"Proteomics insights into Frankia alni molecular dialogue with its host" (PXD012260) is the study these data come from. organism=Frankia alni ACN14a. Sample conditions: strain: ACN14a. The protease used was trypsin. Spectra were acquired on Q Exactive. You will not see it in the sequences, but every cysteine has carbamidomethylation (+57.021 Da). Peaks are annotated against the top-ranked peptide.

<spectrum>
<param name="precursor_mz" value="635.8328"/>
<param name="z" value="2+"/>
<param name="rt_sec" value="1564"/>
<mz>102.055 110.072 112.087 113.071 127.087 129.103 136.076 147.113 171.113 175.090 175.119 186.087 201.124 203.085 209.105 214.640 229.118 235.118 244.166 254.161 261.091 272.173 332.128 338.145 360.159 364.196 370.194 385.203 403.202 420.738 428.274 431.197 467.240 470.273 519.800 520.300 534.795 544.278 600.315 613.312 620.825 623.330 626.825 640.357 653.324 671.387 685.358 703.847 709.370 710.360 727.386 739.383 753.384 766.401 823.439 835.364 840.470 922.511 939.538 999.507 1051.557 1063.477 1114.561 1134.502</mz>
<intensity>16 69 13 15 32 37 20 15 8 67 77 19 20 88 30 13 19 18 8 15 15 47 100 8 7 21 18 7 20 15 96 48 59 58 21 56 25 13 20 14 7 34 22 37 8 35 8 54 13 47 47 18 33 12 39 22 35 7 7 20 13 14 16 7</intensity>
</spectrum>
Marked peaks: {"Imm-E": 102.06, "Imm-R-NH3": 112.09, "a2": 175.09, "y1": 175.12, "int(LS)": 201.12, "b2": 203.09, "int(EV)": 229.12, "y2-H2O": 254.16, "int(ME)": 261.09, "y2": 272.17, "b3": 332.13, "int(MEV)": 360.16, "y6++": 364.20, "a4": 403.20, "y7++": 420.74, "y3": 428.27, "b4": 431.20, "y8++": 470.27, "y9++": 534.80, "b5": 544.28, "y10++": 600.32, "y5-NH3": 623.33, "precursor-H2O++": 626.83, "y5": 640.36, "y6-H2O": 709.37, "b7-H2O": 710.36, "y6": 727.39, "y7-NH3": 823.44, "y7": 840.47, "y8-NH3": 922.51, "y8": 939.54, "y9-NH3": 1051.56}
Best hit: AMEVLSPDRPR
P(correct): 99%
Theoretical neutral mass: 1269.6500 Da
Precursor error: +0.9 ppm
Explained intensity: 60%
Cleavages seen: 9 of 10
Precursor neutral mass: 1269.651 Da
Order taken from the database: P7-D8